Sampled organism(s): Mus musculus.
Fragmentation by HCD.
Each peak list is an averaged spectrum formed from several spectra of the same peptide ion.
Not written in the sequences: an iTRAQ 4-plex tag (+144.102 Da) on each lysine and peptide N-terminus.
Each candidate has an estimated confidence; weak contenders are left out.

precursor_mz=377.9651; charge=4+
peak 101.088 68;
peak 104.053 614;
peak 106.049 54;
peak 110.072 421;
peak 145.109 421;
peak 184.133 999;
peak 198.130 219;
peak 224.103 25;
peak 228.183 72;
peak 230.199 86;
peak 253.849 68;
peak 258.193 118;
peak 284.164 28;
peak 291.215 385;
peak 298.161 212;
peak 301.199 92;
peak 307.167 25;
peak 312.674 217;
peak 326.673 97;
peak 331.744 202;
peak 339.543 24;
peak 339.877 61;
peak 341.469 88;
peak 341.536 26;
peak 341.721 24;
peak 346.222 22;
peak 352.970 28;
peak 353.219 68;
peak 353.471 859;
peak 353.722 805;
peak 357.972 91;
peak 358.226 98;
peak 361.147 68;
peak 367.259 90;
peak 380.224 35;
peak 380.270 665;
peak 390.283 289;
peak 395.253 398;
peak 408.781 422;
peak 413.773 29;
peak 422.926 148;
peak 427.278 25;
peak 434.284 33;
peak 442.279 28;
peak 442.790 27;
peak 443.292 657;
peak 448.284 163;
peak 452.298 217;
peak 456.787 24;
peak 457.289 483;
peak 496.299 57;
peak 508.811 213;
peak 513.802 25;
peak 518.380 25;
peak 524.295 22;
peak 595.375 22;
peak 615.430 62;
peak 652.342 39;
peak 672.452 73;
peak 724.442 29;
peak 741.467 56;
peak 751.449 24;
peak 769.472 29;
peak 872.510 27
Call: IHMS(ph)GPKVK (confidence 99%)
Theoretical neutral mass: 1507.8311 Da
Cleavages seen: 7 of 8
Order taken from the database: M3-S4
Fragment assignments: 353.47 -> p-H3PO4^4+, 353.72 -> p-H3PO4^4+ iso1, 380.27 -> y4^2+, 443.29 -> y6-H3PO4^2+, 104.05 -> M immonium, 408.78 -> y5^2+, 145.11 -> whole tag, 110.07 -> H immonium, 395.25 -> b2, 291.22 -> y1, 390.28 -> y2, 198.13 -> b2^2+, 508.81 -> y7-H3PO4^2+, 298.16 -> b4-H3PO4^2+, 331.74 -> y3^2+, 258.19 -> b1, 326.67 -> b5-H3PO4^2+, 367.26 -> a2, 230.20 -> a1, 253.85 -> y4^3+, 652.34 -> b5-H3PO4, 427.28 -> int(GPK)